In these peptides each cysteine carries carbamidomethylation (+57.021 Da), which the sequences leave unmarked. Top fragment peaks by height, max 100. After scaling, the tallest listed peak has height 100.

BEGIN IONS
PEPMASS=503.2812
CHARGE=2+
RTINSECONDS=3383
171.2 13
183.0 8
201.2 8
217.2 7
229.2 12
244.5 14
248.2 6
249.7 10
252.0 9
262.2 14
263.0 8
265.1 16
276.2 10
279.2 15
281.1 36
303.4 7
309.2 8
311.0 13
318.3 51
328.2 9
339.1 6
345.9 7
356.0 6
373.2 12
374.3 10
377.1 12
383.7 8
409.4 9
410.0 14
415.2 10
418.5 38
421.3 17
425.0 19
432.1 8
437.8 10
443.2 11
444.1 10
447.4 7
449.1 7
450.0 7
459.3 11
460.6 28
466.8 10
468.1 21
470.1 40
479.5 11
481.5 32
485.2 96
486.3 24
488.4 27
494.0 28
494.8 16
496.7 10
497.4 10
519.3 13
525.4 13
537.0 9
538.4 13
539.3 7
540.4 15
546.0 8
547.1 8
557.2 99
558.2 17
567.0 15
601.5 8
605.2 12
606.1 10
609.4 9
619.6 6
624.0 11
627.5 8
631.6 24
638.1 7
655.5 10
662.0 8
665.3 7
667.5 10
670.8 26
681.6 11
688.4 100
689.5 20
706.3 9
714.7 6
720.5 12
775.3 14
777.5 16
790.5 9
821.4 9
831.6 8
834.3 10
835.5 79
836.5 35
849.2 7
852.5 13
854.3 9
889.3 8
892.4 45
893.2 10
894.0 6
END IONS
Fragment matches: 252.0 = y2 | 470.1 = y4 | 557.2 = y5 | 688.4 = y6 | 835.5 = y7 | 418.5 = y7^2 | 892.4 = y8 | 171.2 = b2 | 318.3 = b3 | 449.1 = b4 | 558.2 = y5 iso1 | 689.5 = y6 iso1 | 836.5 = y7 iso1 | 893.2 = y8 iso1
Top candidate: LGFMSAFVK[Label:13C(6)]
How sure: 98%
Not ruled out: none in contention
Chemical formula: C42[13C]6H74N10O11S
Explained intensity: 34%
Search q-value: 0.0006
Protein's organism: Mus musculus
Order not shown by the fragments: A6-F7, V8-K9

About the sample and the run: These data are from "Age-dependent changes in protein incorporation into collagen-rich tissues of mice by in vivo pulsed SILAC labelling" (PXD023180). Species of origin: Mus musculus. Male mice were fed a heavy-lysine SILAC diet for 3-week pulses at different ages (weaning to 7 weeks, with or without a 3-week light chase; 12–15 weeks; 42–45 weeks). The study measured new protein incorporation into cartilage, bone, skin and plasma to follow proteome turnover during skeletal growth and ageing. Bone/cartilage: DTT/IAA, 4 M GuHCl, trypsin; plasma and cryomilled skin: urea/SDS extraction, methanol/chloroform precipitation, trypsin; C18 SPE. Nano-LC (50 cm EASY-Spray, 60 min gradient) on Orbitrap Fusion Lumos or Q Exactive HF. The digest was prepared with trypsin. Peptide fragmentation: CID. Fragment tolerance: 0.5 m/z.